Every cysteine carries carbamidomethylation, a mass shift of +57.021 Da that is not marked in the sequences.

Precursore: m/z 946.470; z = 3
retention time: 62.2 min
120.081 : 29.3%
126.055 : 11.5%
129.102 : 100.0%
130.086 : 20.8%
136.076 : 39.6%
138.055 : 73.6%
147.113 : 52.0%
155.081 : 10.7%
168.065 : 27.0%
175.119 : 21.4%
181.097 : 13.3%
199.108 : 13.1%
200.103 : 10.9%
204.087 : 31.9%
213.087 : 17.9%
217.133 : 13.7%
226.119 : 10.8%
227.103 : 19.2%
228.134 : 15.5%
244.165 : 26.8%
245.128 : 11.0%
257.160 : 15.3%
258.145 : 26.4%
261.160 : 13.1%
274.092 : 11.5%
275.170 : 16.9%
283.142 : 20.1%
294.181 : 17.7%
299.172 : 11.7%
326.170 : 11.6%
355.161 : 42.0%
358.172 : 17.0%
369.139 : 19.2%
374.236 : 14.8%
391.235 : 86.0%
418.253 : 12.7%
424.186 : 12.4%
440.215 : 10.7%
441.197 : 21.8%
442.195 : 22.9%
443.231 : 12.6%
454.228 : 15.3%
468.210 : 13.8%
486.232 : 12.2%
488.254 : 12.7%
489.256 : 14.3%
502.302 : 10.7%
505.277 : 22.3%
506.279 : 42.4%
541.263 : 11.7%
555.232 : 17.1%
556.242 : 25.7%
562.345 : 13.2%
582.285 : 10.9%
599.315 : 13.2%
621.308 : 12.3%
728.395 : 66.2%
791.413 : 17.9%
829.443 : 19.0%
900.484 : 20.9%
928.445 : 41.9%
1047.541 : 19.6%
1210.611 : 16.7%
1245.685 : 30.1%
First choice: DGKGQLTVNDKDINEYFATPEQVQK
Confidence: 99%
Not ruled out: none found
Mods: none | Elemental formula: C123H193N33O44 | Matched intensity: 42% | Bonds covered: 12 of 24 | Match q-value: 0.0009 | Protein match: Small ribosomal subunit protein uS9 (rpsI, Q73PE6) | Neutral mass: 2836.388 Da | Stretches of unproven order: D1-G4, T7-E15, P20-E21
Peak identities: 147.113 [y1], 275.170 [y2], 374.236 [y3], 502.302 [y4], 728.395 [y6], 829.443 [y7], 900.484 [y8], 1047.541 [y9], 1210.611 [y10], 358.172 [b4], 486.232 [b5], 599.315 [b6], 129.102 [y1-H2O], 130.086 [y1-NH3], 257.160 [y2-H2O], 258.145 [y2-NH3], 283.142 [b3-H2O], 582.285 [b6-NH3], 299.172 [internal GQL], 355.161 [internal PEQ], 454.228 [internal PEQV], 120.081 [Imm-F], 136.076 [Imm-Y]

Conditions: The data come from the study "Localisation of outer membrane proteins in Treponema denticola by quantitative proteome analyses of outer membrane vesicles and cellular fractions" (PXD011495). Taxon: Treponema denticola ATCC 35405. Sample details: strain: ATCC 35405. Proteolysis was carried out with trypsin. The instrument in this experiment was Q Exactive.